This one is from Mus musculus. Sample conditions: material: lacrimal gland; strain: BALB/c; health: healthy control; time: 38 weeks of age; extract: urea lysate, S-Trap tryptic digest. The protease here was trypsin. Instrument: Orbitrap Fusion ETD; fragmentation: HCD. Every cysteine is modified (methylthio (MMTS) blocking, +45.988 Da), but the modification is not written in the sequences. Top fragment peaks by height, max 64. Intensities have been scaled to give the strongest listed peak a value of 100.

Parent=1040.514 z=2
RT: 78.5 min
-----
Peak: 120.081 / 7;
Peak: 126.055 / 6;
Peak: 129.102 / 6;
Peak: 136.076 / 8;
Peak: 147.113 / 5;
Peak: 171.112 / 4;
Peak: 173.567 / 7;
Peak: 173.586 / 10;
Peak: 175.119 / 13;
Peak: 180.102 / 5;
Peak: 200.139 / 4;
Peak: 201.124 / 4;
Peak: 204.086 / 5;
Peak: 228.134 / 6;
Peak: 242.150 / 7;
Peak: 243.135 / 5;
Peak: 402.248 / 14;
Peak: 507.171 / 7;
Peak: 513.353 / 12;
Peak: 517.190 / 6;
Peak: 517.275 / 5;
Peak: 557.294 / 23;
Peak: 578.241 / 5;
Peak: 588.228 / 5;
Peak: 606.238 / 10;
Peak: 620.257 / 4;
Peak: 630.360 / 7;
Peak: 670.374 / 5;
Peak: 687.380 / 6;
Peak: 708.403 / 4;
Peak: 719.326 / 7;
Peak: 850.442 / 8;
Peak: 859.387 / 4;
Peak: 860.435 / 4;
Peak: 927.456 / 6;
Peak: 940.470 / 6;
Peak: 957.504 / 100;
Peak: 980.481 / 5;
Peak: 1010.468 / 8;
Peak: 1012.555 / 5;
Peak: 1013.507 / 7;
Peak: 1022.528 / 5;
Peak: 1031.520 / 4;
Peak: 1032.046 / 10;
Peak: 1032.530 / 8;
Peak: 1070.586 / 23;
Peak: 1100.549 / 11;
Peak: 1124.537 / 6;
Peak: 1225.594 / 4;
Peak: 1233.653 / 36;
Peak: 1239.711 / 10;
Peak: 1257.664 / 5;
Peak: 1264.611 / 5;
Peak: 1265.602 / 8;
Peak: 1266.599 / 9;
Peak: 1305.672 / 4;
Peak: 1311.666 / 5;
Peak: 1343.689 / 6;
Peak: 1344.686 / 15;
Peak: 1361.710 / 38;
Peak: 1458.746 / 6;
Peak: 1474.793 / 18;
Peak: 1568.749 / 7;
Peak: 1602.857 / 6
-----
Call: VAASCGAIQYIPTELDQVR
P(correct): 99%
Modifications: only the fixed ones | Formula: C89H146N24O29S2 | Theoretical neutral mass: 2079.0129 Da | Intensity explained: 57% | From protein: Eukaryotic translation initiation factor 3 subunit M (Eif3m, Q99JX4) | Residues: 130-148 | Protein's organism: Mus musculus | Precursor neutral mass: 2079.013 Da | Residues the ladder does not order: V1-A2, S4-C5, G6-A7, P12-E14, Q17-V18
Explained peaks:
y8	957.50
y11	1361.71
y10	1233.65
y9	1070.59
y12	1474.79
y11-NH3	1344.69
y3	402.25
y1	175.12
b7	606.24
Imm-Y	136.08
b8	719.33
y5	630.36
b3	242.15
y11-H2O	1343.69
y14	1602.86
b6-H2O	517.19
internal QV	228.13
y8-NH3	940.47
a7	578.24
internal EL	243.14
b7-H2O	588.23
y4	517.28
parent-H2O++	1031.52
internal QV-CO	200.14
b2	171.11